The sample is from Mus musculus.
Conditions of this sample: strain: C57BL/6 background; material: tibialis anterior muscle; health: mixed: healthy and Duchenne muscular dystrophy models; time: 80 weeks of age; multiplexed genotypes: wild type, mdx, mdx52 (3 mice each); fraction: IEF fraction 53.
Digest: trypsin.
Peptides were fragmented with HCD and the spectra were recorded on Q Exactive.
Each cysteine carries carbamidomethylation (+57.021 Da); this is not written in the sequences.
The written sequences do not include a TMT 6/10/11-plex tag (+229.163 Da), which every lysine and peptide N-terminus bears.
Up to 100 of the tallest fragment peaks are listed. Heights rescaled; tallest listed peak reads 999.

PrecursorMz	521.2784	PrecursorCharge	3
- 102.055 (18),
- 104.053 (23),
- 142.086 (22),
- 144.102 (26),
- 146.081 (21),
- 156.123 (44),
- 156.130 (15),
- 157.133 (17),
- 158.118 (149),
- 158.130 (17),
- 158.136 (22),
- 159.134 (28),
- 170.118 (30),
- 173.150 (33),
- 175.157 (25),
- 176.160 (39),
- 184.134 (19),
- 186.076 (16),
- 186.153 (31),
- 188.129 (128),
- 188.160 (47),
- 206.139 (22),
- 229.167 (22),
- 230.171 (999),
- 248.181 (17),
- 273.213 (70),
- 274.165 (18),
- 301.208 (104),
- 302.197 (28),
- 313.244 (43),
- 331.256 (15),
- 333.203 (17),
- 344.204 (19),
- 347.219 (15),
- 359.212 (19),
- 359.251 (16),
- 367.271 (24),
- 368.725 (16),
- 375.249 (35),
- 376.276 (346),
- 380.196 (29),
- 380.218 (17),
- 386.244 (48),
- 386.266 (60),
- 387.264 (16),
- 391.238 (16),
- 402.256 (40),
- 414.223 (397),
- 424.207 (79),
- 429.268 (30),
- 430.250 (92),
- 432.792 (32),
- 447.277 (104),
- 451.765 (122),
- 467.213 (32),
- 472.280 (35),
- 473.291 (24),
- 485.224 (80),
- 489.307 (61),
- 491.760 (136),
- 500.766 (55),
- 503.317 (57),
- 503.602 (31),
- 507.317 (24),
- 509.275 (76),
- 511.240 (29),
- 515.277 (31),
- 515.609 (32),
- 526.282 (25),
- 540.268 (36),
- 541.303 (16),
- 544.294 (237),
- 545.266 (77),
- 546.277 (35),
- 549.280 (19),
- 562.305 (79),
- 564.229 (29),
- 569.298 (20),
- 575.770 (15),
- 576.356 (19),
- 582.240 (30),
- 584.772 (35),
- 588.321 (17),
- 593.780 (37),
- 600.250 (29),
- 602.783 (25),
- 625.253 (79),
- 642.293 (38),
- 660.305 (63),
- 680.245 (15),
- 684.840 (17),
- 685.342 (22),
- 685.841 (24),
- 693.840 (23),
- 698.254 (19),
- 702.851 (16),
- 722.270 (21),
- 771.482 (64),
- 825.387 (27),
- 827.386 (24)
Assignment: AEDDMKK + a calcium ion in place of two protons (+37.947 Da) (site open)
Match confidence: 90%
Species: Mus musculus | Neutral mass: 1560.813 Da
Explained peaks:
102.055 imm E
104.053 imm M
230.171 cleaved tag
273.213 a1
301.208 b1
359.251 y1-NH3
367.271 y2++
376.276 y1
402.256 a2
430.250 b2
432.792 y3++
500.766 y4-NH3++
509.275 y4++
515.277 parent-H2O+++
515.609 parent-NH3+++
584.772 b6-H2O++
593.780 b6++
680.245 b4-H2O
698.254 b4